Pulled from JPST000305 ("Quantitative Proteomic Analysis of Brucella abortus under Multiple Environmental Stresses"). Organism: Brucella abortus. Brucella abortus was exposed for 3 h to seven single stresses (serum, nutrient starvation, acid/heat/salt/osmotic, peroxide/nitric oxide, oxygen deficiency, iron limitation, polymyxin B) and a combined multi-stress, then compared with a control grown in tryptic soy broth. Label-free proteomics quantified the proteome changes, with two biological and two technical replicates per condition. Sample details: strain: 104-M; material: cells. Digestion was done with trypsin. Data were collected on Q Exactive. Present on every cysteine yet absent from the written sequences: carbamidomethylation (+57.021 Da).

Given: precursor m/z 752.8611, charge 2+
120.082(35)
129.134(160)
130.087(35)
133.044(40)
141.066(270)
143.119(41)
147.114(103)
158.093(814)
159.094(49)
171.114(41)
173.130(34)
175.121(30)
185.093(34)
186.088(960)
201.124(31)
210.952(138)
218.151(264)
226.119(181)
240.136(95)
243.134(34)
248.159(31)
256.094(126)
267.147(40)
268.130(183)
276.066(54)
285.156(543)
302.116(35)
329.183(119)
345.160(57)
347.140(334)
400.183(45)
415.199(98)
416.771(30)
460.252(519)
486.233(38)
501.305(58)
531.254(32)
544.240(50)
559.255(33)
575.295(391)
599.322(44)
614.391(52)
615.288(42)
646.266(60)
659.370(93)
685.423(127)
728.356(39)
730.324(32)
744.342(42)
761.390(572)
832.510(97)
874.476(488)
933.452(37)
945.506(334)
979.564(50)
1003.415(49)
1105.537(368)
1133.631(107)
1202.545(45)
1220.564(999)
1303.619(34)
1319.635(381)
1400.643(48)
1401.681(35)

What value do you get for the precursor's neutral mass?
1503.708 Da, obtained as 2 × (m/z − 1.00728).

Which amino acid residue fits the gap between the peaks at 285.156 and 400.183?
The match is aspartate (D): gap 115.027, residue mass 115.027.

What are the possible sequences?
NAVDCALWDLEAK
How sure: 99%
Close rivals: none close

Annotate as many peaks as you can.
| m/z | ion |
|---|---|
| 147.114 | y1 |
| 218.151 | y2 |
| 761.390 | y6 |
| 874.476 | y7 |
| 945.506 | y8 |
| 1105.537 | y9 |
| 1220.564 | y10 |
| 1319.635 | y11 |
| 186.088 | b2 |
| 285.156 | b3 |
| 400.183 | b4 |
| 744.342 | b7 |
| 130.087 | y1-NH3 |
| 201.124 | y2-NH3 |
| 329.183 | y3-H2O |
| 1202.545 | y10-H2O |
| 267.147 | b3-H2O |
| 268.130 | b3-NH3 |
| 158.093 | a2 |
| 143.119 | AV-CO internal |
| 171.114 | AV internal |
| 243.134 | LE internal |
| 276.066 | DC internal |
| 302.116 | WD internal |
| 345.160 | CAL internal |
| 415.199 | LWD internal |
| 486.233 | ALWD internal |
| 544.240 | WDLE internal |
| 133.044 | imm. C(cam) |
| 159.094 | imm. W |

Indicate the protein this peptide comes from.
Dipeptide epimerase (BruAb1_1023, Q57DB1), residues 90 to 102.

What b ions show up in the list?
b2, b3, b4 and b7.

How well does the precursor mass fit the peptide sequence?
With a calculated m/z of 752.8587, the error comes to +3.2 ppm.

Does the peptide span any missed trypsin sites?
None were missed.